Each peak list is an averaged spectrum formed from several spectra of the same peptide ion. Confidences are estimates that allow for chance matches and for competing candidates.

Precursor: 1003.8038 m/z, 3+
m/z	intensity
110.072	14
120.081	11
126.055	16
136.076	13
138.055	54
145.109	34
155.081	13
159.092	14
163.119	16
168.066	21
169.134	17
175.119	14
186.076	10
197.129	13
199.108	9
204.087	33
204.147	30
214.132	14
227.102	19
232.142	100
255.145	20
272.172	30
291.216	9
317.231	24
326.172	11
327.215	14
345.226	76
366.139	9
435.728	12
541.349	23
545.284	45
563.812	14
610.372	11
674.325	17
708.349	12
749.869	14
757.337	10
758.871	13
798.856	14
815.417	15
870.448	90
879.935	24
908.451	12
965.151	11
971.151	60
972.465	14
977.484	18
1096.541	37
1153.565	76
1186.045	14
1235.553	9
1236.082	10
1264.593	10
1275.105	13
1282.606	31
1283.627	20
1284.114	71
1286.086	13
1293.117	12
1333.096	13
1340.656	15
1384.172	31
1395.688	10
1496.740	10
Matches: {"(+144.10)-SLPVS(+79.97)IC(+57.02)RSC(+57.02)ETLEGPEPVESWPR": "80%", "(+144.10)-SLPVSIC(+57.02)RS(+79.97)C(+57.02)ETLEGPEPVESWPR": "20%"}
The doubt is over which residue is modified.
Source protein: SAM and SH3 domain-containing protein 1 (Sash1, P59808); Protein's organism: Mus musculus
Fragment matches, assuming the first: 175.119 (y1), 272.172 (y2), 545.284 (y4), 674.325 (y5), 870.448 (y7), 435.728 (y7(2+)), 1096.541 (y9), 1153.565 (y10), 1282.606 (y11), 1395.688 (y12), 1496.740 (y13), 1333.096 (y22(2+)), 232.142 (b1), 345.226 (b2), 541.349 (b4), 708.349 (b5), 757.337 (b11(2+)), 255.145 (y2-NH3), 1264.593 (y11-H2O), 1186.045 (y20-H3PO4(2+)), 1284.114 (y22-H3PO4(2+)), 1340.656 (y23-H3PO4(2+)), 327.215 (b2-H2O), 610.372 (b5-H3PO4), 563.812 (b9-H3PO4(2+)), 758.871 (b12-H3PO4(2+)), 798.856 (b12-H2O(2+)), 815.417 (b13-H3PO4(2+)), 879.935 (b14-H3PO4(2+)), 908.451 (b15-H3PO4(2+)), 204.147 (a1), 317.231 (a2), 971.151 (parent-H3PO4(3+)), 155.081 (int(GP)), 169.134 (int(PV-CO)), 197.129 (int(PV)), 199.108 (int(PE-CO)), 227.102 (int(PE)), 326.172 (int(EPV)), 159.092 (imm W), 145.109 (tag ion), 1283.627 (y11+i)

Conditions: This sample is of Mus musculus origin. MS2 fragmentation method: HCD.